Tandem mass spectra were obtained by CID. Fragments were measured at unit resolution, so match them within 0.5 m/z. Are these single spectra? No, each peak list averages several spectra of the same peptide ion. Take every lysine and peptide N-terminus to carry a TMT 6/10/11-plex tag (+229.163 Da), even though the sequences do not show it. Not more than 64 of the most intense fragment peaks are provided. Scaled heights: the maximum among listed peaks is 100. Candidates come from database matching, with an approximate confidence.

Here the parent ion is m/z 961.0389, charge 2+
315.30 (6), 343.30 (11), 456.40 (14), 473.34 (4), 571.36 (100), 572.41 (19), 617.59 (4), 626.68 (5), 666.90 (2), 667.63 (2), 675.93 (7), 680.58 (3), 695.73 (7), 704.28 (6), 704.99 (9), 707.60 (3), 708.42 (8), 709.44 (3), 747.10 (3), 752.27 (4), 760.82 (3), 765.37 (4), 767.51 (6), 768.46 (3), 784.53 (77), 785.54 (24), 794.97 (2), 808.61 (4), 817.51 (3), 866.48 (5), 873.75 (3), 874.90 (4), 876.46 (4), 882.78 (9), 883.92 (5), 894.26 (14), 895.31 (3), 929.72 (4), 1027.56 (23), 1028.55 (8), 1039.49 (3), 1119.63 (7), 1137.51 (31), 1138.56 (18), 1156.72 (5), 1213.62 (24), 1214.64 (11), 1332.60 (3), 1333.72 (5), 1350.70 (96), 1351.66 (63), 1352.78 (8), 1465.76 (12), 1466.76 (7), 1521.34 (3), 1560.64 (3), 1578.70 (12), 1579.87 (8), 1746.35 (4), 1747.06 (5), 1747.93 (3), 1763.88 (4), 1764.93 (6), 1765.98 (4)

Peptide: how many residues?
It contains 16 residues.

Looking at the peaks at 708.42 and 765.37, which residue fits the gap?
The gap comes to 56.95. The residue that fits is glycine (G), residue mass 57.02.

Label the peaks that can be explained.
571.36 (y5 or b3); 1350.70 (y13); 784.53 (y7); 1351.66 (y13 M+1); 1137.51 (b9); 785.54 (y7 M+1); 1213.62 (y12); 1027.56 (y10); 1138.56 (b9 M+1); 456.40 (b2); 1465.76 (y14); 1578.70 (y15); 1214.64 (y12 M+1); 343.30 (b1); 1028.55 (y10 M+1); 708.42 (b4); 1579.87 (y15 M+1); 1466.76 (y14 M+1); 1119.63 (b9-H2O); 767.51 (y7-NH3); 315.30 (a1); 866.48 (a6); 1156.72 (y11); 1747.06 (b15); 876.46 (b6-H2O); 765.37 (b5); 709.44 (b4 M+1); 1747.93 (b15 M+1); 768.46 (y7-NH3 M+1)

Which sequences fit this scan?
{"ILDHGEAGDNVGLLLR": "almost certain"}

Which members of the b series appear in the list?
b1, b2, b4, b5, b9 and b15.

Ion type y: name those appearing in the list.
y7, y10, y11, y12, y13, y14 and y15.

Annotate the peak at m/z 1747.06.
At m/z 1747.06 the ion is b15, which denotes the first 15 residues (ILDHGEAGDNVGLLL), charge 1+.